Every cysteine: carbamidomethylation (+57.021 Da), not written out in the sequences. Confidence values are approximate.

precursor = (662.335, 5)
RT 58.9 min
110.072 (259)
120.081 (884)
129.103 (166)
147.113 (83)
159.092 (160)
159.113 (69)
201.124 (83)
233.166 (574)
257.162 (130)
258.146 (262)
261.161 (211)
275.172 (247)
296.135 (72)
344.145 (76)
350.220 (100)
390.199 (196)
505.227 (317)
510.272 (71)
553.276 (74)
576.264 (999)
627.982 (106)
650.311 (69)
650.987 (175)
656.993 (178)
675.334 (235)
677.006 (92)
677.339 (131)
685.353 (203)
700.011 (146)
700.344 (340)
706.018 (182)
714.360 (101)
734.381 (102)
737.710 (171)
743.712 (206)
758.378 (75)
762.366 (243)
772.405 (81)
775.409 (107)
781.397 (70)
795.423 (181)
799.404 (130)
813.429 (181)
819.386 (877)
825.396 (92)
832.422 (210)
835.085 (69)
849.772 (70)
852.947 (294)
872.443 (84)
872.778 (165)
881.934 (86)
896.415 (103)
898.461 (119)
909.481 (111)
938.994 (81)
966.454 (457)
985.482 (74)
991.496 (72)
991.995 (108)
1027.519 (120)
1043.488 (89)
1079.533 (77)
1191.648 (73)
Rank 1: IFTGHSAVVEDVAWHLLHESLFGSVADDQK 0.99
PTMs: none | Molecular formula: C150H223N39O46 | Calculated mass: 3306.6309 Da | Share of listed intensity explained: 66% | Backbone bonds with an ion: 15 of 29 | From protein: Histone-binding protein RBBP7 (RBBP7, Q16576) | Residues: 221-250 | Protein's organism: Homo sapiens | Order not shown by the fragments: I1-F2, T3-A7, V9-A13, H15-S20
Matched peaks:
  576.264 y5
  120.081 imm F
  819.386 y8
  233.166 a2
  966.454 y9
  505.227 y4
  258.146 y2-NH3
  110.072 imm H
  275.172 y2
  762.366 y7
  675.334 y6
  261.161 b2
  832.422 y22³⁺
  743.712 b20³⁺
  390.199 y3
  795.423 b8-H2O
  813.429 b8
  129.103 y1-H2O
  159.092 imm W
  257.162 y2-H2O
  898.461 y16²⁺
  991.995 y17²⁺ M+1
  714.360 b7
  201.124 int SL
  147.113 y1
  1079.533 y10
  344.145 int VED
  296.135 int TGH
  991.496 y17²⁺
  781.397 b21³⁺

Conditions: Sample from Homo sapiens. Fragmentation = HCD.